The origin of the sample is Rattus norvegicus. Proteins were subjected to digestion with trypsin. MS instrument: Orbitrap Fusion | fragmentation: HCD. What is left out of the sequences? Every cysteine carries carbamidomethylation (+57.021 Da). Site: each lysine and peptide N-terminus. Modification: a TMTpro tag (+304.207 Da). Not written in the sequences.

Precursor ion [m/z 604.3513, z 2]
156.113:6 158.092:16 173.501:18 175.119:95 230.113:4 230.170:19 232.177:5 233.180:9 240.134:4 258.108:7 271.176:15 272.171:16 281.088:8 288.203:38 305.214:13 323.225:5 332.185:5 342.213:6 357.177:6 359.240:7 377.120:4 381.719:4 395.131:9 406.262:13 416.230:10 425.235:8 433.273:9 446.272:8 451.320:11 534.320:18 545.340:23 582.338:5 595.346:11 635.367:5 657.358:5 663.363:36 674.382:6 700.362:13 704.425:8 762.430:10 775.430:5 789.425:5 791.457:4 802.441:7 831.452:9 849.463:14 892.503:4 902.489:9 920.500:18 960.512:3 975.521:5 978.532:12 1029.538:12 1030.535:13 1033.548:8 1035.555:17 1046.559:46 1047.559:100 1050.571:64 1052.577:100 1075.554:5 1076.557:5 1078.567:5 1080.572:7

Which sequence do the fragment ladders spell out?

A precursor at m/z 604.3513 with charge 2+ means a neutral mass of 1206.688 Da.

Start at 19.018 (water plus a proton) and follow the y series from the C-terminus:
y1 175.119: +156.101 = R
y2 288.203: +113.084 = L/I
y3 359.240: +71.037 = A
y4 446.272: +87.032 = S
y5 545.340: +99.068 = V
y6 674.382: +129.042 = E
y7 802.441: +128.059 = Q
Delta mass, final y ion to intact peptide (MH+): 405.25 = T with the terminal +304.21

With a proton (1.007) as the starting point, the b ladder from the N-terminus reads:
b1 406.262: +405.255 = T with the terminal +304.21
b2 534.320: +128.058 = Q
b3 663.363: +129.043 = E
b4 762.430: +99.067 = V
b5 849.463: +87.033 = S
b6 920.500: +71.037 = A
Between the last b ion and the whole peptide (MH+ - H2O): 269.18 = maybe L/I + R; order not shown

matched_peptide = TQEVSALR; calculated_mass = 1206.689 Da. These steps cannot tell L from I.

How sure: 0.99
Ions assigned:
- y1 +R, 175.119
- y2 +L, 288.203
- y3 +A, 359.240
- y4 +S, 446.272
- y5 +V, 545.340
- y6 +E, 674.382
- y7 +Q, 802.441
- b1 +T, 406.262
- b2 +Q, 534.320
- b3 +E, 663.363
- b4 +V, 762.430
- b5 +S, 849.463
- b6 +A, 920.500
- y1-NH3, 158.092
- y2-NH3, 271.176
- y3-NH3, 342.213
- y6-NH3, 657.358
- b5-H2O, 831.452
- b6-H2O, 902.489
- a3, 635.367
- a6, 892.503
- prec-H2O²⁺, 595.346
- QEV internal, 357.177
- cleaved tag, 305.214